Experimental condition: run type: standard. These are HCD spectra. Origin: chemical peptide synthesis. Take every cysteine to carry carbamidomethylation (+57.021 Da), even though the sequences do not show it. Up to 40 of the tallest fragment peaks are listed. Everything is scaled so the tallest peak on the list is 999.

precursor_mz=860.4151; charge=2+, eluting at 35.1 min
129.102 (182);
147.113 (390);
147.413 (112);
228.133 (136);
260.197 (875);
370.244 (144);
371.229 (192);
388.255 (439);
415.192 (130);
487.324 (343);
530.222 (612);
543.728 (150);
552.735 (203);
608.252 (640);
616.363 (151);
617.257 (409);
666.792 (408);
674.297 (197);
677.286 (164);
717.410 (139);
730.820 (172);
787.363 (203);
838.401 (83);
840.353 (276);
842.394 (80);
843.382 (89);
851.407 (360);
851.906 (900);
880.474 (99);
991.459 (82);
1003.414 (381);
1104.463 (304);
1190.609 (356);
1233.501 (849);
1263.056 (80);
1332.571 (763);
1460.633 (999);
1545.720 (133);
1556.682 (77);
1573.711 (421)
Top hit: REEDFYYTEVQLK, confident, 99%
Chemical formula: C78H114N18O26; Monoisotopic mass: 1718.8152 Da; Precursor error: +0.3 ppm; Bond coverage: 10 of 12; Observed mass: 1718.816 Da; Order taken from the database: R1-E3
Fragment annotation: y1-18 at 129.102, y1 at 147.113, int. VQ at 228.133, y2 at 260.197, y3-18 at 370.244, y3-17 at 371.229, y3 at 388.255, b3 at 415.192, y4 at 487.324, b4 at 530.222, b8-18^2 at 543.728, b8^2 at 552.735, b9-18^2 at 608.252, y5 at 616.363, b9^2 at 617.257, b10^2 at 666.792, b5 at 677.286, y6 at 717.410, b11^2 at 730.820, b12^2 at 787.363, b6 at 840.353, precursor-18^2 at 851.407, precursor-17^2 at 851.906, y7 at 880.474, b7 at 1003.414, b8 at 1104.463, y9 at 1190.609, b9 at 1233.501, b10 at 1332.571, b11 at 1460.633, y12-18 at 1545.720, b12-17 at 1556.682, b12 at 1573.711